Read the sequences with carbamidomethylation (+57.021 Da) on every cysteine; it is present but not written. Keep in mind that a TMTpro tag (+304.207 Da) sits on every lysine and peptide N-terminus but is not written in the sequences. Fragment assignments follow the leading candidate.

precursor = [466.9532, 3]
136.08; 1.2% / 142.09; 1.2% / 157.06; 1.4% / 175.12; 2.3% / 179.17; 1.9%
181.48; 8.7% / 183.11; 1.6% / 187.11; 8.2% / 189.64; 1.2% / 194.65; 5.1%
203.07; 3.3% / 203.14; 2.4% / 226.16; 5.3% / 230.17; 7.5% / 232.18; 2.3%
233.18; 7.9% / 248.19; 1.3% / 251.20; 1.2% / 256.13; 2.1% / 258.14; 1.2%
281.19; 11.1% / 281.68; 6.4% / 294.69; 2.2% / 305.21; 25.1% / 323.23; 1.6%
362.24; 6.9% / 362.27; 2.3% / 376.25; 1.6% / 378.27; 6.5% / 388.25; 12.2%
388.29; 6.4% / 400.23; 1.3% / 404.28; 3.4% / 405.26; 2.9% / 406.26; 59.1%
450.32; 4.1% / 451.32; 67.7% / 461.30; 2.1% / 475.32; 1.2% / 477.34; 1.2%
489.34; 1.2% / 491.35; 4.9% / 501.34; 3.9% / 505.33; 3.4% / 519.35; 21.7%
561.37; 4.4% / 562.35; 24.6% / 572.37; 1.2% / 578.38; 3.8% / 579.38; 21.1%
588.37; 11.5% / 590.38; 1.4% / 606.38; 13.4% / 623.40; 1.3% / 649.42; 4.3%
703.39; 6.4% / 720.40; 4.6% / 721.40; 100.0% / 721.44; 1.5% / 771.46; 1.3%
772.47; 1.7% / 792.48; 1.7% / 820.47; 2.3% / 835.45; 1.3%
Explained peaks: 203.07 (int. SD); 226.16 (y1²⁺); 281.68 (y2-NH3²⁺); 305.21 (cleaved tag); 378.27 (a1); 406.26 (b1); 451.32 (y1); 491.35 (a2); 501.34 (b2-H2O); 519.35 (b2); 561.37 (y2-H2O); 562.35 (y2-NH3); 578.38 (a3); 579.38 (y2); 588.37 (b3-H2O); 606.38 (b3); 703.39 (b4-H2O); 721.40 (b4); 792.48 (a5); 820.47 (b5)
Hits: {"TLSDVQK": 0.98}
Modified residues: only the fixed ones | Error: +0.2 ppm | Intensity explained: 73% | Neutral mass: 1397.838 Da

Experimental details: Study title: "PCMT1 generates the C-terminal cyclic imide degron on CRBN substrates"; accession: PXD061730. Organisms in this study: Homo sapiens and Mus musculus. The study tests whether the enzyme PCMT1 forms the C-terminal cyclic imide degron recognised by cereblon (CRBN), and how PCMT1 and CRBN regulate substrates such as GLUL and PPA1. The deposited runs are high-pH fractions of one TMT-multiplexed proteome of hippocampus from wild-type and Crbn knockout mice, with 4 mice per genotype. Recorded for this sample: run type: fraction series; material: hippocampus; tmt channels: wild type and Crbn knockout mice (4 each); fraction: 7. Proteolytic enzyme: trypsin. Fragmentation was carried out by HCD, with Orbitrap Eclipse as the instrument.